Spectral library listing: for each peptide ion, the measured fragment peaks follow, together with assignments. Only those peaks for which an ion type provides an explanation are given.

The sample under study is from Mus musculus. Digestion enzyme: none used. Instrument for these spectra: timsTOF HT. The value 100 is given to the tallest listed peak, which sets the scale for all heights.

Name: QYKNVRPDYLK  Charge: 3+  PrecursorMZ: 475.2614
{260.197, 26} [y2]
{423.262, 10} [y3]
{469.260, 100} [p-H2O(3+)]
{489.234, 11} [PDYL internal]
{492.745, 38} [b8-NH3(2+)]
{501.252, 13} [b8(2+)]
{558.313, 18} [y9-NH3(2+)]
{566.824, 12} [y9(2+)]
{567.324, 13} [y9(2+) M+1]
{574.282, 19} [b9-NH3(2+)]
{630.827, 24} [b10-NH3(2+)]
{635.332, 10} [y5]
{639.858, 10} [y10-NH3(2+)]
{648.361, 22} [y10(2+)]
Confidence: 98%